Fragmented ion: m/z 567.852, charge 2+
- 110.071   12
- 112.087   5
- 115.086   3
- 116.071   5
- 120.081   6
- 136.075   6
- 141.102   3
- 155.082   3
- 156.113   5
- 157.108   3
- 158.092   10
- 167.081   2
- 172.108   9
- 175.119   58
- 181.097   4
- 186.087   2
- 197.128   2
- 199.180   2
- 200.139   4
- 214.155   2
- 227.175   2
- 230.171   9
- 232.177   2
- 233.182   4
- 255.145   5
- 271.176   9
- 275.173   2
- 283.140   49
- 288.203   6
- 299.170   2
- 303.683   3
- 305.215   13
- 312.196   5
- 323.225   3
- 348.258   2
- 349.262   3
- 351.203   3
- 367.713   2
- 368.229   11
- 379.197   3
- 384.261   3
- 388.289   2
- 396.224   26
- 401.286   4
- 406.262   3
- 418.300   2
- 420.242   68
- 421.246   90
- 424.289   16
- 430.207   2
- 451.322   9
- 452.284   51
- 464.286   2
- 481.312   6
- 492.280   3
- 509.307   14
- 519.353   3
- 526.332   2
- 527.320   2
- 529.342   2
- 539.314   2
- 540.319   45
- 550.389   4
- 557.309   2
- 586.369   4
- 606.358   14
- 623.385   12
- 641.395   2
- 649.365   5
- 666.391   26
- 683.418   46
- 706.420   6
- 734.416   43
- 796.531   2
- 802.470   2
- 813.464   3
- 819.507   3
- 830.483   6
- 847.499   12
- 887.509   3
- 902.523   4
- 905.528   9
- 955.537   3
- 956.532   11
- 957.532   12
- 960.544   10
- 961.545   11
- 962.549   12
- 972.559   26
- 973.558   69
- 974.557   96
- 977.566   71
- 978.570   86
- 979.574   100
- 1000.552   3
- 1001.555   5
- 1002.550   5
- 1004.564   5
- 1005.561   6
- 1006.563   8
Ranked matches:
- (tmtpro)-FPGQILR (prob. 0.99)
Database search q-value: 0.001
Measured neutral mass: 1133.689 Da
Order not fixed by the main ion series: none
What each peak is:
y1 175.119
y2 288.203
y3 401.286
y4 529.342
y5 586.369
y6 683.418
b1 452.284
b3 606.358
b4 734.416
b5 847.499
y1-H2O 157.108
y1-NH3 158.092
y2-NH3 271.176
y3-NH3 384.261
y6-NH3 666.391
a1 424.289
a4 706.420
a5 819.507
internal PGQ 283.140
internal GQI 299.170
internal PGQI 396.224
internal PGQIL 509.307
imm(R-NH3) 112.087
imm(F) 120.081
cleaved tag 305.215

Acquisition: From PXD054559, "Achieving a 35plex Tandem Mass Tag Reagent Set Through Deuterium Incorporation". Taxon: Homo sapiens. The sample: material: cells. Proteins were cut into peptides with trypsin. The spectra were recorded with HCD fragmentation.